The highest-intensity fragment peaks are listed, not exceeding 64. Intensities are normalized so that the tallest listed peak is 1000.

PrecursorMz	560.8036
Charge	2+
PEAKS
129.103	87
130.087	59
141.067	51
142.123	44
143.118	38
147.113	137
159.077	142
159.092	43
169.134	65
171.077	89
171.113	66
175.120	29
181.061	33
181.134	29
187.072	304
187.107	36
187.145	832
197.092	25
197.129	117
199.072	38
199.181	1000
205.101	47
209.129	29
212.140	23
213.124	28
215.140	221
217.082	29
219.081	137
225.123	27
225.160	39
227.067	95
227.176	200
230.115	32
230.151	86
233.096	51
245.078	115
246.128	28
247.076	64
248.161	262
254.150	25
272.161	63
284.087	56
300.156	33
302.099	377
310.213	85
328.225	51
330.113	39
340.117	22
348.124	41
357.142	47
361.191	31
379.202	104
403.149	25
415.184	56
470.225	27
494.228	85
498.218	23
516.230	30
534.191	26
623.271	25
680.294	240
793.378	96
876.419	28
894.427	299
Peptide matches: {"LITLGEDMTK": "high"}
Error: +7.2 ppm
Share of listed intensity explained: 87%
Interpreted peaks: y1 = 147.113, y2 = 248.161, y3 = 379.202, y4 = 494.228, y5 = 623.271, y6 = 680.294, y7 = 793.378, y8 = 894.427, b2 = 227.176, b3 = 328.225, y1-H2O = 129.103, y1-NH3 = 130.087, y2-H2O = 230.151, y3-H2O = 361.191, y8-H2O = 876.419, b3-H2O = 310.213, a2 = 199.181, int(LG-CO) = 143.118, int(GE-CO) = 159.077, int(LG) = 171.113, int(GE) = 187.072, int(IT-CO) = 187.145, int(IT-H2O) = 197.129, int(MT-CO) = 205.101, int(IT) = 215.140, int(ED-CO) = 217.082, int(DM-CO) = 219.081, int(ED-H2O) = 227.067, int(MT) = 233.096, int(ED) = 245.078, int(DM) = 247.076, int(TLG-H2O) = 254.150, int(TLG) = 272.161, int(GED-H2O) = 284.087, int(LGE) = 300.156, int(GED) = 302.099, int(DMT-H2O) = 330.113, int(DMT) = 348.124, int(LGED) = 415.184

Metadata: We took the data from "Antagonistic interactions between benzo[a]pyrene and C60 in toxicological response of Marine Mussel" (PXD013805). organism=Mytilus galloprovincialis. Sample details: material: digestive gland. The protease here was trypsin. Data acquired on LTQ Orbitrap Velos.